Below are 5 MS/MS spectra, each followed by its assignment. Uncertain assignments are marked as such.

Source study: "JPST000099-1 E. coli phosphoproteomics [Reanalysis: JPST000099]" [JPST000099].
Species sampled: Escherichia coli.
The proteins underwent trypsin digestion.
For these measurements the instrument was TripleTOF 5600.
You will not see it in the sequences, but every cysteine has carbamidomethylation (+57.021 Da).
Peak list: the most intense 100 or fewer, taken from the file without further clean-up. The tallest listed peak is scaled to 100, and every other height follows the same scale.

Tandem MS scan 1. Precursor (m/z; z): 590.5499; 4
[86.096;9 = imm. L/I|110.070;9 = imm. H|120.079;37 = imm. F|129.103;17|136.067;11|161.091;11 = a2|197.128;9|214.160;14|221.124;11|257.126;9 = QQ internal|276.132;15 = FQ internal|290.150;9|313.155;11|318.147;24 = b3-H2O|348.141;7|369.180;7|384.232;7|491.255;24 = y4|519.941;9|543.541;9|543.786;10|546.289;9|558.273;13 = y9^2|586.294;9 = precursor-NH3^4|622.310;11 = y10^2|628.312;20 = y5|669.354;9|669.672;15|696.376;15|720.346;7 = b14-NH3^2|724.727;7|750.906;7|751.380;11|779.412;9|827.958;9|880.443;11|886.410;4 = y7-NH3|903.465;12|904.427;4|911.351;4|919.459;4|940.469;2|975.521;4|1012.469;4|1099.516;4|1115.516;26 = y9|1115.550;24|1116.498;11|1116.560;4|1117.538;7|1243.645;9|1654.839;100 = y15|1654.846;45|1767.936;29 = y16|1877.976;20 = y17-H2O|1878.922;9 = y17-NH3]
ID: STFQQLPGTGVKPDQFHSQTR
Probability correct: 0.90
Calculated mass: 2358.1717 Da
Precursor mass error: -0.5 ppm

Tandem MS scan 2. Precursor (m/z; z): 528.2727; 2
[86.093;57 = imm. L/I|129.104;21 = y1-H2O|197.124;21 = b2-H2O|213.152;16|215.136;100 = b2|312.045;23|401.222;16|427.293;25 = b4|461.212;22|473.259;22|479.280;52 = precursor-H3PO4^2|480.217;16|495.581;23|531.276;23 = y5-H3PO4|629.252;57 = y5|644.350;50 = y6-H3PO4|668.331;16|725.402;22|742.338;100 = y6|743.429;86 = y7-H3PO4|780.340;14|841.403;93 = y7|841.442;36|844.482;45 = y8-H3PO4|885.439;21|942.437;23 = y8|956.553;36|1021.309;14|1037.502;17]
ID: LTVLDSLS(ph)K
Probability correct: 0.85
Lower-ranked matches: LTVLDS(ph)LSK (0.15)
Calculated mass: 1054.5311 Da
Precursor mass error: -0.3 ppm

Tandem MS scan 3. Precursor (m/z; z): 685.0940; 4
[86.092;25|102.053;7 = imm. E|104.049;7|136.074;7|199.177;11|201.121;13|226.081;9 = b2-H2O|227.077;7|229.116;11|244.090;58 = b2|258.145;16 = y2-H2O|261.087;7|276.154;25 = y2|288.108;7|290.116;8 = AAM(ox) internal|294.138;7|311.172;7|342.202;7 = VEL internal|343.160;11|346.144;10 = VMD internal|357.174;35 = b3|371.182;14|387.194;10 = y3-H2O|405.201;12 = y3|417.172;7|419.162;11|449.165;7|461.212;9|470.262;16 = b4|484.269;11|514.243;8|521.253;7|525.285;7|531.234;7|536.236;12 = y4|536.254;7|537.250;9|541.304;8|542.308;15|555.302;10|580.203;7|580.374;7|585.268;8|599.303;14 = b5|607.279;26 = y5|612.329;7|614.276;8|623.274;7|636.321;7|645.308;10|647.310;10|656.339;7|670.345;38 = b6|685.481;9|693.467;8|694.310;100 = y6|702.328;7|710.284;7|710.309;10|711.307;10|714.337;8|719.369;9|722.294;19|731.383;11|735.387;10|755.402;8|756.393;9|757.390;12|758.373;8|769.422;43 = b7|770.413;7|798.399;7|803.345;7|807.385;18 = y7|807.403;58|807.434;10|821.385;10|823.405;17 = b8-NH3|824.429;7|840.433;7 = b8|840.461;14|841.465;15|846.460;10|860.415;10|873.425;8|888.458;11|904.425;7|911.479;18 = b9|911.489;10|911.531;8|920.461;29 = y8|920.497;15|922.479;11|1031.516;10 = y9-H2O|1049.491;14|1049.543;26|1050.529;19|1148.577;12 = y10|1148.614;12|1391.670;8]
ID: DQIIEAVAAM(ox)SVMDVVELISAMEEK
Probability correct: 0.50
Lower-ranked matches: DQIIEAVAAMSVM(ox)DVVELISAMEEK (0.50)

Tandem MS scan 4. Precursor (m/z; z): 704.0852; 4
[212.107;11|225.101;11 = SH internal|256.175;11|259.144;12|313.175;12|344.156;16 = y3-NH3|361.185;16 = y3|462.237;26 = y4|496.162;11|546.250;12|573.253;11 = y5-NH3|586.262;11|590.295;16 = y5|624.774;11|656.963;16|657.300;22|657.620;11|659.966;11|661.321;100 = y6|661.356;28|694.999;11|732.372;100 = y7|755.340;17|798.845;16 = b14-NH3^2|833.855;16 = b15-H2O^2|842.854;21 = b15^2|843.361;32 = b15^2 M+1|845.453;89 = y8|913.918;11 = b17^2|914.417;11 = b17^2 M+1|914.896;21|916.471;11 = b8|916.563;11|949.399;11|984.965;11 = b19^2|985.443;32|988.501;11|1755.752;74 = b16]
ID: LAQM(ox)QQLSHQDDDSAAAAALAAQTGER
Probability correct: 0.90
Calculated mass: 2812.3046 Da
Precursor mass error: +2.5 ppm

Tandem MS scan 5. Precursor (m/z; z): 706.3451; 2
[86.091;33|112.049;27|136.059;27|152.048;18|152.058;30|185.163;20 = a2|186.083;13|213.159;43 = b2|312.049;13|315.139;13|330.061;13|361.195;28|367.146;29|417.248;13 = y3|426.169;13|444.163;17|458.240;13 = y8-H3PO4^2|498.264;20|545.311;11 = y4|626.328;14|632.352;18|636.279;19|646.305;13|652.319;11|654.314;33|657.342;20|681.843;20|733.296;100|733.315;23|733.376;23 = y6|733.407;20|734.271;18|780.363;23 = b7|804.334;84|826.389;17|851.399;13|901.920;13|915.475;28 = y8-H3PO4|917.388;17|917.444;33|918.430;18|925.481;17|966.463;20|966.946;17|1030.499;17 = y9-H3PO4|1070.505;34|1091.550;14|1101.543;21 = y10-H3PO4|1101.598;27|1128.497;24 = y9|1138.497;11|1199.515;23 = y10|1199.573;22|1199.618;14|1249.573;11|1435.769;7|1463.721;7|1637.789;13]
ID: LVADS(ph)ITSQLER
Probability correct: 0.90
Calculated mass: 1410.6756 Da
Precursor mass error: +0.1 ppm